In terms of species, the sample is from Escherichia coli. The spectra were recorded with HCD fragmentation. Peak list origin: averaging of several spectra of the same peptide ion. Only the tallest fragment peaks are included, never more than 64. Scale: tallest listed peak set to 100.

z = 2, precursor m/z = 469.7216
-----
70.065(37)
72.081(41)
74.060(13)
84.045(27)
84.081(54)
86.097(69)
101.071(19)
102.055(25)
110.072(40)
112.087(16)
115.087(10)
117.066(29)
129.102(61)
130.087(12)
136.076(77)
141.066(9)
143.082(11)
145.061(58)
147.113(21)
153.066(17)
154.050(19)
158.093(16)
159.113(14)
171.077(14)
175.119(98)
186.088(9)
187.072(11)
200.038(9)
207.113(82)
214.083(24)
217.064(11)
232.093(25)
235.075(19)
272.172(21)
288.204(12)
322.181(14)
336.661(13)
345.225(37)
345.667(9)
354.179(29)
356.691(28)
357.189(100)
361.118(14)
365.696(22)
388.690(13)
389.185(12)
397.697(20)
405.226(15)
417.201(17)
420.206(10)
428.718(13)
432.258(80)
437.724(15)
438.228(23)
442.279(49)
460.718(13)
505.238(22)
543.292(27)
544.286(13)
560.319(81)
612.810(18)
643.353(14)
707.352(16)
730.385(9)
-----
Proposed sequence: SGSM(+15.99)QSGLR, confident
Modified residues: oxidation on M4
Elemental formula: C35H63N13O15S
Theoretical neutral mass: 937.4287 Da
Bond coverage: 7 of 8
Source protein: Non-specific ribonucleoside hydrolase RihC (rihC, P22564)
Marked peaks:
175.119 y1
288.204 y2
345.225 y3
432.258 y4
560.319 y5
707.352 y6
354.179 y6^2
397.697 y7^2
145.061 b2
232.093 b3
158.093 y1-NH3
543.292 y5-NH3
643.353 y6-CH4SO
322.181 y6-CH4SO^2
345.667 y6-NH3^2
730.385 y7-CH4SO
365.696 y7-CH4SO^2
388.690 y7-H2O^2
389.185 y7-NH3^2
417.201 y8-H2O^2
214.083 b3-H2O
361.118 b4-H2O
117.066 a2
437.724 prec-CH4SO^2
460.718 prec-H2O^2
84.045 immonium Q-NH3
86.097 immonium L/I
101.071 immonium Q
112.087 immonium R-NH3
544.286 y5-NH3 iso1